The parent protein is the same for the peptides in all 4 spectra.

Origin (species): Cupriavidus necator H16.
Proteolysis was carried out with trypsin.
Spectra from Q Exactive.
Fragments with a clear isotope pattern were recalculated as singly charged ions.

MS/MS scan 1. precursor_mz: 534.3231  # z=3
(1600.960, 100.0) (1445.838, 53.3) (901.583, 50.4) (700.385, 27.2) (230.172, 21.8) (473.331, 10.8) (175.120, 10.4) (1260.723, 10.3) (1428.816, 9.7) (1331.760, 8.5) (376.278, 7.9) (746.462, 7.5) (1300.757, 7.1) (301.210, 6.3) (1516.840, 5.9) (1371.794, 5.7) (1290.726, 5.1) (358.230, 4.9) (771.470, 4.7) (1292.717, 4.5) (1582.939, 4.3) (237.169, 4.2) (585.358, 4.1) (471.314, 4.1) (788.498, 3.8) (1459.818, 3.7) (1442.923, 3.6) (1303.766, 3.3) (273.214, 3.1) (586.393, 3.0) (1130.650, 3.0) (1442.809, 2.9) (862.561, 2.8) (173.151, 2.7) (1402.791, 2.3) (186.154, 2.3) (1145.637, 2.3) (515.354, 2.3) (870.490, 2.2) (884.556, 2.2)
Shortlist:
#1 (+229.16)-AGLNDLGQAK(+229.16)R (confidence 0.99)
Peak identities:
1600.960: precursor
901.583: y6
700.385: b5
230.172: whole tag
175.120: y1
1300.757: y10
301.210: b1
358.230: b2
771.470: y5-NH3
585.358: b4
471.314: b3
788.498: y5
273.214: a1
586.393: y3-NH3
1130.650: y8
515.354: y2-NH3
870.490: b7
884.556: y6-NH3

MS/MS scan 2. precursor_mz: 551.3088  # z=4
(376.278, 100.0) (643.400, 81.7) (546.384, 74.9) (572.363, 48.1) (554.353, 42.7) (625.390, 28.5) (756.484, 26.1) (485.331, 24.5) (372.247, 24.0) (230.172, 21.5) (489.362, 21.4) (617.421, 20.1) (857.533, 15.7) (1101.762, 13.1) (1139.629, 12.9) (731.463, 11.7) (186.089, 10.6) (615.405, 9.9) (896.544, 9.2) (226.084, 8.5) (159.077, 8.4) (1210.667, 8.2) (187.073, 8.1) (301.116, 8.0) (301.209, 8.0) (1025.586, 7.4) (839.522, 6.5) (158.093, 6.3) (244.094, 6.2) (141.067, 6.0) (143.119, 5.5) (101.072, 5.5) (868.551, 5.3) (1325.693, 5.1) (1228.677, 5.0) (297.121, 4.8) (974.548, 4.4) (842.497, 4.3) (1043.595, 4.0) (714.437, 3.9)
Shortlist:
#1 (+229.16)-AAISALTGENADQNAGIK(+229.16) (confidence 0.99)
Peak identities:
376.278: y1
643.400: b5
546.384: y3
572.363: b4
554.353: b4-H2O
625.390: b5-H2O
756.484: b6
485.331: b3
372.247: b2
230.172: whole tag
489.362: y2
617.421: y4
857.533: b7
1139.629: b10-H2O
731.463: y5
186.089: internal-NA
615.405: a5
896.544: b8-H2O
226.084: internal-EN-H2O
159.077: internal-SA
1210.667: b11-H2O
187.073: internal-GE
301.116: internal-GEN
301.209: b1
1025.586: b9-H2O
839.522: b7-H2O
158.093: internal-NA-CO
244.094: internal-EN
141.067: internal-SA-H2O
101.072: imm(Q)
1325.693: b12-H2O
1228.677: b11
974.548: y7
842.497: y6-NH3
1043.595: b9
714.437: y5-NH3

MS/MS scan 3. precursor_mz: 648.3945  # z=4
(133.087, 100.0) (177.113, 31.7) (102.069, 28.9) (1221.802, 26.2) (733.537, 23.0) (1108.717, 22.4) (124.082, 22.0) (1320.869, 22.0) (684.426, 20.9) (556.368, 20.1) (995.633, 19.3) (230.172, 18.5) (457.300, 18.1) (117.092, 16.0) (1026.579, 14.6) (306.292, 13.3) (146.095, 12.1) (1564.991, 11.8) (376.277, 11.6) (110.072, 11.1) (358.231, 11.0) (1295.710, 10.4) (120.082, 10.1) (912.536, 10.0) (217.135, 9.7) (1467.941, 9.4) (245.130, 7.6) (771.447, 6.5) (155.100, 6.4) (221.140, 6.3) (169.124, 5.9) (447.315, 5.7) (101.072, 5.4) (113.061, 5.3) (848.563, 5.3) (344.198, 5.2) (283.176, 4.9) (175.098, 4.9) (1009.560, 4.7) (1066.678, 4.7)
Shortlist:
#1 (+229.16)-QVVQLDNPFVLLFDK(+229.16)K(+229.16) (confidence 0.99)
Peak identities:
1221.802: y6
733.537: y2
1108.717: y5
1320.869: y7
684.426: b4
556.368: b3
995.633: y4
230.172: whole tag
457.300: b2
1026.579: b7
1564.991: y9
376.277: y1
358.231: b1
120.082: imm(F)
912.536: b6
217.135: internal-PF-CO
1467.941: y8
245.130: internal-PF
101.072: imm(Q)
848.563: y3
344.198: internal-PFV
1009.560: b7-NH3

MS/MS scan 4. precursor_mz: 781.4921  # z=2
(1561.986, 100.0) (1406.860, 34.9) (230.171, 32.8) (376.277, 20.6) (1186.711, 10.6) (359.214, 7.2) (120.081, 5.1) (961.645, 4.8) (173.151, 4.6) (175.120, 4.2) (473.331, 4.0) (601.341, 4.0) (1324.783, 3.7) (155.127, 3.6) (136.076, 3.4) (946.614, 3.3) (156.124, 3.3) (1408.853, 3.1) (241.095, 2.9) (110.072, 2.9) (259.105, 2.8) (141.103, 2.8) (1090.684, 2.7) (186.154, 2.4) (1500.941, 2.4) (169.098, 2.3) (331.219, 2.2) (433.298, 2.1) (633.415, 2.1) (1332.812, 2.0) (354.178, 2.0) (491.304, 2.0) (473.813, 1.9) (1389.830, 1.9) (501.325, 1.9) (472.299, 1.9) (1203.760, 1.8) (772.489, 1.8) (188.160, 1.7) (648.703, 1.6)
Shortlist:
#1 (+229.16)-EIELK(+229.16)DK(+229.16) (confidence 0.95)
Peak identities:
1561.986: precursor
230.171: whole tag
376.277: y1
1186.711: b6
359.214: b1
961.645: y4
601.341: b3
1090.684: y5
331.219: a1
491.304: y2
472.299: b2
772.489: precursor-H2O 2+

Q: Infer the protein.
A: Chaperonin GroEL (groEL, Q0KDR7).

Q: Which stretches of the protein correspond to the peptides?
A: EIELKDK (59-65), QVVQLDNPFVLLFDKK (211-226), AGLNDLGQAKR (312-322), AAISALTGENADQNAGIK (424-441).

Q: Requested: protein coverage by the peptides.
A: They cover 52 of 547 residues (10%).